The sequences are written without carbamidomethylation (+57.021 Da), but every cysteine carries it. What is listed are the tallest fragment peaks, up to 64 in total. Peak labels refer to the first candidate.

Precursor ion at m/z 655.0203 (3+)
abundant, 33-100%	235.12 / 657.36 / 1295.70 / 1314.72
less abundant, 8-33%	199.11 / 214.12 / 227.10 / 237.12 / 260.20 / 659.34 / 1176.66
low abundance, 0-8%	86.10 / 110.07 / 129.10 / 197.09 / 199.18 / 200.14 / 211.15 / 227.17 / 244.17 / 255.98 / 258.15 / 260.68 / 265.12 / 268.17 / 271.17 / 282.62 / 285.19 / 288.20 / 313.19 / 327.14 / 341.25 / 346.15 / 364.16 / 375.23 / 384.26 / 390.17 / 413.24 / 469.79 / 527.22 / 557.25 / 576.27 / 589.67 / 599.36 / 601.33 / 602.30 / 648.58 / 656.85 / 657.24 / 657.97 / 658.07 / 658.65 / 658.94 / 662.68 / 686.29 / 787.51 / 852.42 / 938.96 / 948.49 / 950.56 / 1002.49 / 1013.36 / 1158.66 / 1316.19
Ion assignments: none
Proposed sequence: no reliable match

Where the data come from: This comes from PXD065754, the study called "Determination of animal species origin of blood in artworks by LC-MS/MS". Conditions of this sample: extract: tryptic peptide digest. Protease used: trypsin. The experiment used timsTOF HT as its mass spectrometer.